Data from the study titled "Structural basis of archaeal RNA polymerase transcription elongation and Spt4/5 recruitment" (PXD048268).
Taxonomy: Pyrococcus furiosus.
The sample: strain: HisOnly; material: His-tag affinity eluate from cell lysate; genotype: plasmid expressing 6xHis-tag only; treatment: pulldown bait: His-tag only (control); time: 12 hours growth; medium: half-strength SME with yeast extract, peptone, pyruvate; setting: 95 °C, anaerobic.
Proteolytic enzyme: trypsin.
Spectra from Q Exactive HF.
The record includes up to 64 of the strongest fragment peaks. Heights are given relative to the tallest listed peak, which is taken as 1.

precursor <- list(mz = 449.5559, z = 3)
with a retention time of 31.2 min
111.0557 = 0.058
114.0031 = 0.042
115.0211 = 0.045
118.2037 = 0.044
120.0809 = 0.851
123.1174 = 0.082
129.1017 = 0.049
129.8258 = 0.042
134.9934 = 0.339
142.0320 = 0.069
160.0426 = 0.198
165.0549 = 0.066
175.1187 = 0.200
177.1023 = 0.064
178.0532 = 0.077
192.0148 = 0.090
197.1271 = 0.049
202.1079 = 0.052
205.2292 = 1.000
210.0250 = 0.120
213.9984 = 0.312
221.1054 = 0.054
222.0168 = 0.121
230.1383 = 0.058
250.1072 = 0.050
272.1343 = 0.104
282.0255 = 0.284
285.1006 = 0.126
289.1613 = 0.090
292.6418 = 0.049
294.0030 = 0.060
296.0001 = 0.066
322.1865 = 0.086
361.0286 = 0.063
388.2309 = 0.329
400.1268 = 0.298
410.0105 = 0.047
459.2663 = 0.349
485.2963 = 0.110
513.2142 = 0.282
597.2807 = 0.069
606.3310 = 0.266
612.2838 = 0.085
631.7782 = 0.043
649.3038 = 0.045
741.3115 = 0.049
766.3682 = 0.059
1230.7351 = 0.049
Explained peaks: y1 +R = 175.1187, y2 +N = 289.1613, y3 +V = 388.2309, y4 +A = 459.2663, y4 2+ = 230.1383, y5 +F = 606.3310, b2 +M(+15.99)H = 285.1006, b3 +D = 400.1268, b4 +L = 513.2142, b5 +V = 612.2838, b6 +E = 741.3115, y2-NH3 = 272.1343, imm(F) = 120.0809
Match: M(+15.99)HDLVEFAVNR, probability 0.99
Calculated mass: 1345.6449 Da | Precursor error: +0.7 ppm | Protein match: TldD-like protein (PFDSM3638_05395, A0A5C0XQC9) | Position in protein: 1-11 | Measured neutral mass: 1345.646 Da | Order not fixed by the main ion series: M1-H2